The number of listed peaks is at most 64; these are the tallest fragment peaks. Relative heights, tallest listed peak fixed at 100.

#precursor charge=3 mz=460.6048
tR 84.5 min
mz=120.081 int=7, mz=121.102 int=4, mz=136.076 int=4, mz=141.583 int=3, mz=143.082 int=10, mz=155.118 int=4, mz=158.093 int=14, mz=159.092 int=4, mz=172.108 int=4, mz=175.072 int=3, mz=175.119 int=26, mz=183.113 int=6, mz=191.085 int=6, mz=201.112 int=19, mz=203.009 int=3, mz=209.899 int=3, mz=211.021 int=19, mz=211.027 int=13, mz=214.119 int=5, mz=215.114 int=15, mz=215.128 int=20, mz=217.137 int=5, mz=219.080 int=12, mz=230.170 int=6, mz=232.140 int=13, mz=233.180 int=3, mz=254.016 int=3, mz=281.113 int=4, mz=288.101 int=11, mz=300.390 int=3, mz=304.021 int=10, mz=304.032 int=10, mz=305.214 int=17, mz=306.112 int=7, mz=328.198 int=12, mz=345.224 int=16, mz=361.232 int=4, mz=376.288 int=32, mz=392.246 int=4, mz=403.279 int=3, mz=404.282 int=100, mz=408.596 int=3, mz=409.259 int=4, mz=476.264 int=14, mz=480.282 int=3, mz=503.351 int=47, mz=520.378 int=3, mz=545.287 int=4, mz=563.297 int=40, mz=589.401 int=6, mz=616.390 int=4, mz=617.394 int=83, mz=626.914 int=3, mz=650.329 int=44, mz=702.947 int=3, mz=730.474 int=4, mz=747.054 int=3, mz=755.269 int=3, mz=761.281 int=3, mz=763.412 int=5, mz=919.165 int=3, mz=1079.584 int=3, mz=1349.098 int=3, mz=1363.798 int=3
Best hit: [TMTpro]-VVNISSMLGR (prob. 99%)
Calculated mass: 1378.7927 Da | Share of listed intensity explained: 71% | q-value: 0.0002 | Protein: D-beta-hydroxybutyrate dehydrogenase, mitochondrial (Bdh1, P29147) | Taxon: Rattus norvegicus | Observed mass: 1378.793 Da
Annotation:
mz=120.081 int=7 ?, mz=121.102 int=4 ?, mz=136.076 int=4 ?, mz=141.583 int=3 ?, mz=143.082 int=10 ?, mz=155.118 int=4 ?, mz=158.093 int=14 y1-NH3, mz=159.092 int=4 ?, mz=172.108 int=4 ?, mz=175.072 int=3 int. SS, mz=175.119 int=26 y1, mz=183.113 int=6 ?, mz=191.085 int=6 int. SM-CO, mz=201.112 int=19 ?, mz=203.009 int=3 ?, mz=209.899 int=3 ?, mz=211.021 int=19 ?, mz=211.027 int=13 ?, mz=214.119 int=5 int. VN, mz=215.114 int=15 y2-NH3, mz=215.128 int=20 ?, mz=217.137 int=5 ?, mz=219.080 int=12 int. SM, mz=230.170 int=6 ?, mz=232.140 int=13 y2, mz=233.180 int=3 ?, mz=254.016 int=3 ?, mz=281.113 int=4 ?, mz=288.101 int=11 int. SSM-H2O, mz=300.390 int=3 ?, mz=304.021 int=10 ?, mz=304.032 int=10 ?, mz=305.214 int=17 tag ion, mz=306.112 int=7 int. SSM, mz=328.198 int=12 y3-NH3, mz=345.224 int=16 y3, mz=361.232 int=4 ?, mz=376.288 int=32 a1, mz=392.246 int=4 ?, mz=403.279 int=3 ?, mz=404.282 int=100 b1, mz=408.596 int=3 ?, mz=409.259 int=4 ?, mz=476.264 int=14 y4, mz=480.282 int=3 ?, mz=503.351 int=47 b2, mz=520.378 int=3 ?, mz=545.287 int=4 y5-H2O, mz=563.297 int=40 y5, mz=589.401 int=6 a3, mz=616.390 int=4 ?, mz=617.394 int=83 b3, mz=626.914 int=3 ?, mz=650.329 int=44 y6, mz=702.947 int=3 ?, mz=730.474 int=4 b4, mz=747.054 int=3 ?, mz=755.269 int=3 ?, mz=761.281 int=3 ?, mz=763.412 int=5 y7, mz=919.165 int=3 ?, mz=1079.584 int=3 ?, mz=1349.098 int=3 ?, mz=1363.798 int=3 ?

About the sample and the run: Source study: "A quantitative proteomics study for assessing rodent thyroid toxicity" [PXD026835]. The analysed material came from Rattus norvegicus. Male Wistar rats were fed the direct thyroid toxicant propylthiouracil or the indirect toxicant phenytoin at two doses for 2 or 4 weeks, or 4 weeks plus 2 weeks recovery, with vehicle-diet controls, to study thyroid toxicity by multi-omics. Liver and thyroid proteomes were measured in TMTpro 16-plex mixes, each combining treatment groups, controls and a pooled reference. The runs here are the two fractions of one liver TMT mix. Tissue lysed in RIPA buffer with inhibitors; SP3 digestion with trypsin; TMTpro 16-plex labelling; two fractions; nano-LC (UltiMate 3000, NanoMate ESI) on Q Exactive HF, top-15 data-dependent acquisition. Conditions of this sample: strain: Wistar (RjHan:WI), male; material: liver; fraction: 2. Proteolytic enzyme: trypsin. MS/MS on Q Exactive HF, fragmentation by HCD.